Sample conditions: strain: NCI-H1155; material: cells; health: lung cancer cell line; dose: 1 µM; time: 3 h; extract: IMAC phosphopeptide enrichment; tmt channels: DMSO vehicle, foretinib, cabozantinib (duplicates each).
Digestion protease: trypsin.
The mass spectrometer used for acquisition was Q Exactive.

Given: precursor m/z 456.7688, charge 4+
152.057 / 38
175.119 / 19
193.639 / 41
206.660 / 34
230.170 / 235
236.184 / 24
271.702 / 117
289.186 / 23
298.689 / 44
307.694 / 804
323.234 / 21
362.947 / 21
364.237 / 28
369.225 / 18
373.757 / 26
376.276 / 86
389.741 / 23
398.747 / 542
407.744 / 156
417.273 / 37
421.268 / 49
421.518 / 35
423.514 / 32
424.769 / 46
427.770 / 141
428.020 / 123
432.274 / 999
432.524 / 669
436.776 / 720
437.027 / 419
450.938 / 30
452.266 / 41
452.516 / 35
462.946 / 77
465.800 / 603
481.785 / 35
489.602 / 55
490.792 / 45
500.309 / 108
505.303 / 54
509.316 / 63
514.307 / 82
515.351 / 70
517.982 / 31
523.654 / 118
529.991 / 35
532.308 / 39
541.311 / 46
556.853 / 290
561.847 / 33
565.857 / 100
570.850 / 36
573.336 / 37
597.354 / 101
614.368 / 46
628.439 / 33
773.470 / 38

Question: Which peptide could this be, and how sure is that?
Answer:
  (tmt)-RIDIS(ph)PSTLRK(tmt) (confidence 99%)

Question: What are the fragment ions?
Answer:
432.274	prec-H3PO4++++
307.694	b3++
432.524	prec-H3PO4++++ isotope
465.800	y6++
398.747	b5-H3PO4++
556.853	y8-H3PO4++
230.170	intact tag
500.309	y7-H3PO4++
597.354	b3-NH3
376.276	y1
515.351	y2-NH3
614.368	y9-H3PO4++
541.311	b8-H3PO4++
490.792	b7-H3PO4++
298.689	b3-H2O++
452.266	prec-H2O++++
193.639	b1++
417.273	y5++
452.516	prec-NH3++++
628.439	y3-NH3
364.237	b4++
373.757	y4++
323.234	y3++